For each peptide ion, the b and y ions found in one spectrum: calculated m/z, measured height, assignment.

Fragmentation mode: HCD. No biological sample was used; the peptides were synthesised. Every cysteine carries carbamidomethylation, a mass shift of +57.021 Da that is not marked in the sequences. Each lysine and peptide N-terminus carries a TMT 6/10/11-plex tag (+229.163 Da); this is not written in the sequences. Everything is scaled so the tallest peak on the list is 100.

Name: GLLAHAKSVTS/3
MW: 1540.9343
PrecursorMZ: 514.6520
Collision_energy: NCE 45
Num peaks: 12
207.098 3 y2+
287.192 11 b1+
361.232 30 b5++
396.750 9 b6++
400.276 51 b2+
513.360 74 b3+
575.379 2 b7++
584.397 100 b4+
721.456 3 b5+
750.456 5 y5+
792.493 2 b6+
821.493 6 y6+

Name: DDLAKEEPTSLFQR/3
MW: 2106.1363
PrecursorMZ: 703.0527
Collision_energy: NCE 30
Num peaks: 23
175.119 23 y1+
303.178 2 y2+
345.197 13 b1+
424.735 4 y7++
460.224 35 b2+
501.305 13 b5++
565.827 29 b6++
573.308 4 b3+
630.348 100 b7++
644.345 6 b4+
678.874 5 b8++
729.398 8 b9++
732.406 8 y10++
767.925 6 y11++
772.914 17 b10++
824.467 45 y12++
829.456 24 b11++
848.462 36 y7+
881.980 13 y13++
902.990 13 b12++
967.020 20 b13++
977.505 36 y8+
1106.548 6 y9+

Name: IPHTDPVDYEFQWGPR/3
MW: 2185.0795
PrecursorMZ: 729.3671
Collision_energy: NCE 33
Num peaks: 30
175.119 18 y1+
272.172 3 y2+
289.187 19 b3++
329.193 9 y3+
339.710 11 b4++
343.254 36 b1+
397.224 100 b5++
440.307 9 b2+
445.750 16 b6++
495.285 8 b7++
515.273 9 y4+
552.798 27 b8++
577.366 11 b3+
634.330 3 b9++
643.331 9 y5+
678.414 4 b4+
698.851 8 b10++
772.385 2 b11++
790.399 19 y6+
793.441 26 b5+
836.414 1 b12++
890.493 1 b6+
919.442 15 y7+
1082.505 23 y8+
1104.589 2 b8+
1197.532 38 y9+
1296.601 8 y10+
1393.654 31 y11+
1508.680 3 y12+
1609.728 1 y13+

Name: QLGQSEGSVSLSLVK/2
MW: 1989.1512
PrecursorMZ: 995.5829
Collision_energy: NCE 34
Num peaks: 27
358.229 61 b1+
376.276 100 y1+
471.313 29 b2+
475.344 26 y2+
528.334 15 b3+
588.428 17 y3+
656.393 23 b4+
675.460 27 y4+
743.425 12 b5+
788.544 9 y5+
816.972 2 y14++
872.468 27 b6+
875.576 24 y6+
929.489 8 b7+
974.645 3 y7+
1016.521 16 b8+
1061.677 4 y8+
1115.589 17 b9+
1118.698 14 y9+
1202.621 7 b10+
1247.741 5 y10+
1315.706 4 b11+
1334.773 8 y11+
1515.822 4 b13+
1519.853 8 y13+
1614.890 3 b14+
1632.937 6 y14+

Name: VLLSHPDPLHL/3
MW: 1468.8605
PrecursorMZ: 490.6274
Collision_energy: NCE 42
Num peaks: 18
132.102 4 y1+
269.161 88 y2+
329.239 64 b1+
346.192 2 y6++
382.245 9 y3+
390.252 23 b5++
438.779 3 b6++
442.323 90 b2+
479.298 26 y4+
496.292 83 b7++
544.819 7 b8++
555.407 82 b3+
594.325 6 y5+
601.361 3 b9++
642.439 100 b4+
691.377 5 y6+
779.498 17 b5+
991.577 2 b7+

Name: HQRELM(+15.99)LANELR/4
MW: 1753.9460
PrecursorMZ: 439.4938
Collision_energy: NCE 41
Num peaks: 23
175.119 50 y1+
184.118 8 b1++
217.801 2 b3+++
248.147 2 b2++
260.815 23 b4+++
288.203 50 y2+
298.510 16 b5+++
326.198 23 b3++
347.522 2 b6+++
367.229 11 b1+
390.719 99 b4++
417.246 11 y3+
447.261 100 b5++
495.288 5 b2+
520.779 38 b6++
531.289 54 y4+
577.321 2 b7++
602.326 13 y5+
651.389 1 b3+
715.410 3 y6+
780.431 3 b4+
893.515 4 b5+
1040.551 1 b6+

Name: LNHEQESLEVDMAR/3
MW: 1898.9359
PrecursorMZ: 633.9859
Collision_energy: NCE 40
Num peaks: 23
175.119 39 y1+
246.156 6 y2+
297.682 38 b3++
343.254 21 b1+
362.203 35 b4++
377.197 55 y3+
426.232 24 b5++
457.297 100 b2+
490.754 11 b6++
492.223 14 y4+
534.270 8 b7++
591.292 22 y5+
594.356 35 b3+
655.333 2 b9++
720.334 21 y6+
722.330 1 y12++
723.399 17 b4+
833.419 10 y7+
851.457 2 b5+
920.451 16 y8+
1049.493 10 y9+
1177.552 3 y10+
1306.594 1 y11+

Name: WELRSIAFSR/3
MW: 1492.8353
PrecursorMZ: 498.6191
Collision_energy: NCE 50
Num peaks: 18
175.119 90 y1+
262.151 14 y2+
407.742 22 b4++
409.219 19 y3+
416.250 58 b1+
418.741 1 y7++
451.258 12 b5++
475.283 4 y8++
480.257 40 y4+
507.800 6 b6++
539.804 1 y9++
545.292 100 b2+
593.341 12 y5+
658.376 18 b3+
680.373 29 y6+
814.477 2 b4+
901.509 5 b5+
1014.593 1 b6+

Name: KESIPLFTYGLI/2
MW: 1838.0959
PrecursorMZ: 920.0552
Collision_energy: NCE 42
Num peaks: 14
132.102 4 y1+
245.186 6 y2+
563.865 100 b6++
587.428 16 b1+
637.400 34 b7++
687.924 12 b8++
716.471 22 b2+
797.966 2 b10++
803.503 50 b3+
916.587 44 b4+
1013.640 3 b5+
1126.724 11 b6+
1273.792 3 b7+
1374.840 1 b8+

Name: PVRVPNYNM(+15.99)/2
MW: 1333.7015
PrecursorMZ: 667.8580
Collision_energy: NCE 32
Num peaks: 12
166.053 47 y1+
280.096 12 y2+
426.291 7 b2+
446.782 14 b6++
528.314 31 b7++
582.393 16 b3+
585.335 100 b8++
654.255 13 y5+
681.461 17 b4+
892.557 18 b6+
1055.620 12 b7+
1169.663 19 b8+

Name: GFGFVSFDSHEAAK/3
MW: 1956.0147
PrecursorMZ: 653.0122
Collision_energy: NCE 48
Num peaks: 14
287.192 25 b1+
376.276 64 y1+
392.729 3 y5++
434.260 25 b2+
447.313 39 y2+
491.282 71 b3+
518.350 56 y3+
638.350 100 b4+
647.393 36 y4+
737.418 33 b5+
824.450 17 b6+
871.484 3 y6+
1086.546 19 b8+
1173.578 3 b9+